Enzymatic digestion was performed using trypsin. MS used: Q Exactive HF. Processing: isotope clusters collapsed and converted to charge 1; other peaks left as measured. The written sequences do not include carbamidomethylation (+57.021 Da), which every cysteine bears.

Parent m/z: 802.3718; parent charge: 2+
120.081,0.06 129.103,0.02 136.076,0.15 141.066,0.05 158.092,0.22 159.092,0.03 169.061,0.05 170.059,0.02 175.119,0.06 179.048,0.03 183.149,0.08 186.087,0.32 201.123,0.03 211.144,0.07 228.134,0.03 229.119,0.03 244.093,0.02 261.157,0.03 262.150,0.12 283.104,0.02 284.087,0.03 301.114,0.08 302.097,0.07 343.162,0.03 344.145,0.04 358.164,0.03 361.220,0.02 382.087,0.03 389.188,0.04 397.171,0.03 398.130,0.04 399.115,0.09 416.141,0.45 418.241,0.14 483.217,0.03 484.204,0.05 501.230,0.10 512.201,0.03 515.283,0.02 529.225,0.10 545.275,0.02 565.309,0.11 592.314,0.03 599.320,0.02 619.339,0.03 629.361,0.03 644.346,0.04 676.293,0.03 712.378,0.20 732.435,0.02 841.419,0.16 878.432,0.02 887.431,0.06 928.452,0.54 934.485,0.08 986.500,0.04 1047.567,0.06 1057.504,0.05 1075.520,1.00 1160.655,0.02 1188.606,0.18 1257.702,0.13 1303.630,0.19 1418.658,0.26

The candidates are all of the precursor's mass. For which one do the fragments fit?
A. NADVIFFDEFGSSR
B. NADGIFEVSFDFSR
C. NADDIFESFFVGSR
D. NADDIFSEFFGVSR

D
Matches (b and y ions) = 6 for A, 6 for B, 15 for C and 17 for D.

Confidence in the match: near certain, 99%
Fragment matches: y9 1075.520; y8 928.452; b4 416.141; b2 186.087; y12 1418.658; a2 158.092; y6 712.378; y11 1303.630; y10 1188.606; y7 841.419; y4 418.241; y2 262.150; y5 565.309; a5 501.230; b5 529.225; b4-NH3 399.115; b3 301.114; int. ADD 302.097; immonium F 120.081; y1 175.119; b2-NH3 169.061; y9-H2O 1057.504; b4-H2O 398.130; int. DDI 344.145; int. DI-CO 201.123; int. DI 229.119; b3-NH3 284.087; b6 676.293; b5-NH3 512.201; y3 361.220; b3-H2O 283.104